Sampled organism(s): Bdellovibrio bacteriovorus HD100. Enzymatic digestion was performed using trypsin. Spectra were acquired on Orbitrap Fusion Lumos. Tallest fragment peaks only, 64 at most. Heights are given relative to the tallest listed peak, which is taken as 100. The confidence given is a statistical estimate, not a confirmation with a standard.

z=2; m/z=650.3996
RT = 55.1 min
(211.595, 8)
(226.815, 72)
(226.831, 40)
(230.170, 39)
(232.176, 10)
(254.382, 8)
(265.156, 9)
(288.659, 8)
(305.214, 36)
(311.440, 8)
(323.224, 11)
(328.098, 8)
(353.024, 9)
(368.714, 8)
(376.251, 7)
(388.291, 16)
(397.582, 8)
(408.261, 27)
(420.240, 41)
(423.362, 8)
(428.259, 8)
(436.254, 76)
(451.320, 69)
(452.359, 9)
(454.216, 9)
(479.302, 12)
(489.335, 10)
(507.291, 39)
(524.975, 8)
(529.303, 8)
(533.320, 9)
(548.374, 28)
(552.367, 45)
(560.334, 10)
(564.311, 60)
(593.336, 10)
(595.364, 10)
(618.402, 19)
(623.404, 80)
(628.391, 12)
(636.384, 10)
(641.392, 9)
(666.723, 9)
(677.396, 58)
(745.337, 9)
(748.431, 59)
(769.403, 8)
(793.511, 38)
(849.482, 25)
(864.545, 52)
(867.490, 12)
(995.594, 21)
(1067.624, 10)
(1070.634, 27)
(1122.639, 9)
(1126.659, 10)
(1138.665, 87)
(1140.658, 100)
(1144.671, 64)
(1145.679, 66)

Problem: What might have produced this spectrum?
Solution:
1. [TMTpro]-MAGIATK[TMTpro] [0.99]

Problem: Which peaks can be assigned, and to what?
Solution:
y1	451.320
y2	552.367
y3	623.404
y5	793.511
y6	864.545
b1	436.254
b2	507.291
b3	564.311
b4	677.396
b5	748.431
b6	849.482
a1	408.261
a2	479.302
p-H2O 2+	641.392
tag ion	305.214

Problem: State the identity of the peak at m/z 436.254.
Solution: m/z 436.254, ion b1, the first residue (M), charge 1+.

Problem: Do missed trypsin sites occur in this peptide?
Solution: Count: 0.

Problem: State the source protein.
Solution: Uncharacterized protein (Bd0221, Q6MR77), residues 320 to 326.